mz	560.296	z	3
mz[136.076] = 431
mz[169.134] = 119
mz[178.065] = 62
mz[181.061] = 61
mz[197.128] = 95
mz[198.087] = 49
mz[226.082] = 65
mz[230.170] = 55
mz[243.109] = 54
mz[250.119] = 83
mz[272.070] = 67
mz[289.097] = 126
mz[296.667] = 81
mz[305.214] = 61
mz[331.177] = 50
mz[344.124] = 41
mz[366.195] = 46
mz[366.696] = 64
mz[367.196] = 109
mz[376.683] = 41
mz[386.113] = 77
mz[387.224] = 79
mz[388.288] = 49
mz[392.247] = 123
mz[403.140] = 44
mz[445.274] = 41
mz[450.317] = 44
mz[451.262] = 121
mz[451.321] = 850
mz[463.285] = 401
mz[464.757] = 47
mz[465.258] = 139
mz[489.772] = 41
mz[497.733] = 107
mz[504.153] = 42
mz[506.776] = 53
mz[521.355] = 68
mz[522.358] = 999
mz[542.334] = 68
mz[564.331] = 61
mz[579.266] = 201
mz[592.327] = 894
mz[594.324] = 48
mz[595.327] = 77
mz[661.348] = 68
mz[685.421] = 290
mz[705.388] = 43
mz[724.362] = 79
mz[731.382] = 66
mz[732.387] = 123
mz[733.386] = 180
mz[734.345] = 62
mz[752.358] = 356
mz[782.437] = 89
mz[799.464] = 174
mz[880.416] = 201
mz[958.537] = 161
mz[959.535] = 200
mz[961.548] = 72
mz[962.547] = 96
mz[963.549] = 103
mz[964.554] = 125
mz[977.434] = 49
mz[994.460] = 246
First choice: (+304.21)-SAEC(+57.02)QNYAK(+304.21)
Chance of being right: 99%
Elemental formula: C59[13C]14H117N15[15N]4O23S
Bonds covered: 8 of 8
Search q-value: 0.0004
Source protein: Ribosome-binding protein 1 (Rrbp1, Q99PL5)
Residues: 1412-1420
Taxon: Mus musculus
Residues whose order the peaks leave open: none
Peak assignments: 451.321 (y1 +K(+304.21)), 522.358 (y2 +A), 685.421 (y3 +Y), 799.464 (y4 +N), 392.247 (b1 +(+304.21)-S), 463.285 (b2 +A), 592.327 (b3 +E), 752.358 (b4 +C(+57.02)), 880.416 (b5 +Q), 994.460 (b6 +N), 782.437 (y4-NH3), 445.274 (b2-H2O), 734.345 (b4-H2O), 977.434 (b6-NH3), 564.331 (a3), 724.362 (a4), 243.109 (internal QN), 289.097 (internal C(+57.02)Q), 403.140 (internal C(+57.02)QN), 136.076 (Imm-Y), 305.214 (cleaved tag)

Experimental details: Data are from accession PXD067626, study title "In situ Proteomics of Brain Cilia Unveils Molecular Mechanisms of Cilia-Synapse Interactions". This one is from Mus musculus. Conditions of this sample: extract: streptavidin-enriched biotinylated proteins; fraction: fraction 5. Enzymatic digestion was performed using trypsin. Which fragmentation method? HCD.